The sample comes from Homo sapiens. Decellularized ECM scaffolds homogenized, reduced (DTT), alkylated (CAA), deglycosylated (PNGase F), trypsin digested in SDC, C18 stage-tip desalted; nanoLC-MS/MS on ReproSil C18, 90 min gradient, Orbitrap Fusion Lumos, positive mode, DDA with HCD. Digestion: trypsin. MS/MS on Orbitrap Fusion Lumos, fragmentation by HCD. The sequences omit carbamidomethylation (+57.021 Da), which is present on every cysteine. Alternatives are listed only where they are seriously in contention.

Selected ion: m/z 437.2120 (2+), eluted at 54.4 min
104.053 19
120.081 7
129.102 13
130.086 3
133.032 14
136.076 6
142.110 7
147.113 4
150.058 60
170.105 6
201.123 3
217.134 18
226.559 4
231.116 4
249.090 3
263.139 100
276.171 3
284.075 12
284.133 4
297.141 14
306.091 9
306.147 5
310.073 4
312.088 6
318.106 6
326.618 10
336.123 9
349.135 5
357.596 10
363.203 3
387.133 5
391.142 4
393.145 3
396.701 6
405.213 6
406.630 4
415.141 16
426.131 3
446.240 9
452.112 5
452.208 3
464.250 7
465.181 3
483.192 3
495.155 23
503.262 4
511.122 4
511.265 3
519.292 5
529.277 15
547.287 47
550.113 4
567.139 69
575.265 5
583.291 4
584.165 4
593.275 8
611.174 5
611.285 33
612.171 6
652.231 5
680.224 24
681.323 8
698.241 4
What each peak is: 263.139 [y_2]; 276.171 [b_2]; 363.203 [b_3]; 464.250 [b_4]; 611.285 [b_5]; 306.147 [b_5 2+]; 681.323 [y_6-CH4SO]; 446.240 [b_4-H2O]; 547.287 [b_5-CH4SO]; 593.275 [b_5-H2O]; 297.141 [b_5-H2O 2+]; 583.291 [a_5]; 405.213 [parent-CH4SO 2+]; 336.123 [int(STM(ox))]; 483.192 [int(FSTM(ox))]; 104.053 [Imm-M]; 120.081 [Imm-F]
First choice: KFSTM(ox)PF (95%)
Elemental formula: C41H60N8O11S | Matched intensity: 39% | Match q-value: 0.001 | Protein match: Collagen alpha-1(IV) chain (COL4A1, P02462) | Protein positions: 1496-1502 | Organism: Homo sapiens | Cleavage: one end was not made by the enzyme | Residues whose order the peaks leave open: K1-F2, P6-F7